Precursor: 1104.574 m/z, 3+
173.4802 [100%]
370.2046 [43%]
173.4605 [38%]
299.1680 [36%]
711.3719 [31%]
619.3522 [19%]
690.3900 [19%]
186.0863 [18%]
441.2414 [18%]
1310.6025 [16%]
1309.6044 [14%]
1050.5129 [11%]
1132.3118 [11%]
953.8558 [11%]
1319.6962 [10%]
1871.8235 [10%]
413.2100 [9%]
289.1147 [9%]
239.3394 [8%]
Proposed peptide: [Carbamyl]-AALAAGNVAPELVNSVIVGNVMQSSADAPYIAR (40%); something unlisted (60%)
Observed mass: 3310.700 Da
Interpreted peaks: {"b4": 370.2046, "b3": 299.1680, "b8": 711.3719, "y5": 619.3522, "y6": 690.3900, "b2": 186.0863, "b5": 441.2414, "y12 isotope": 1310.6025, "y12": 1309.6044, "y10": 1050.5129}

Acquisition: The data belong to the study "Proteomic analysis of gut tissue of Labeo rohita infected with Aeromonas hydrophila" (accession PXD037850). The origin of the sample is Labeo rohita. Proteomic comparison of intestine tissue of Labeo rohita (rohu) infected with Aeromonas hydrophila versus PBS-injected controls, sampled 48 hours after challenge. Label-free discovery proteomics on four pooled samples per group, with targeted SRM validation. Enzyme used for proteolysis: trypsin. Acquisition: HCD on Orbitrap Fusion.